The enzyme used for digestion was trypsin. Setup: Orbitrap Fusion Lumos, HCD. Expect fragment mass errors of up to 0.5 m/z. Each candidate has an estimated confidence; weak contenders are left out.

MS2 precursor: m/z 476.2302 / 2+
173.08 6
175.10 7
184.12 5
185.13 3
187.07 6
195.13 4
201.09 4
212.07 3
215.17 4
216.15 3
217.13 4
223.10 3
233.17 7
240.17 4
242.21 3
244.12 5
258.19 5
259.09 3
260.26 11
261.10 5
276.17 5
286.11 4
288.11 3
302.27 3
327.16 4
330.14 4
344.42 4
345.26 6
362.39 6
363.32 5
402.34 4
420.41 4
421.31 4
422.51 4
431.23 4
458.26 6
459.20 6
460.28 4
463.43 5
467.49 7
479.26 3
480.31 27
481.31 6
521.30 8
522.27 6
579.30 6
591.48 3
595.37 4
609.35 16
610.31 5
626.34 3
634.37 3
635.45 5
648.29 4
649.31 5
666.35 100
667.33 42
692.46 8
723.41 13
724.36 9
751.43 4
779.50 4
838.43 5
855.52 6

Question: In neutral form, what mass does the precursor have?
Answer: From (m/z − 1.00728) × 2 we get 950.446 Da.

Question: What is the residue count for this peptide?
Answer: It contains 9 residues.

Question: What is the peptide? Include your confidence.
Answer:
- DGIGEGFTR [very strong, 99%]

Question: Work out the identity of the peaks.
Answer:
666.35,y6
667.33,y6 13C
480.31,y4
609.35,y5
175.10,y1
173.08,b2
481.31,y4 13C
610.31,y5 13C
276.17,y2
649.31,y6-NH3
779.50,y7
286.11,b3

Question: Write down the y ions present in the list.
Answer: y1, y2, y4, y5, y6 and y7.

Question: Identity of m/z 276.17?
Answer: mz=276.17; ion=y2; description=the last 2 residues (TR), charge 1+

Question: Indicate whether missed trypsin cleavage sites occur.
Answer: None were missed.

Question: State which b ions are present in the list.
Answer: b2 and b3.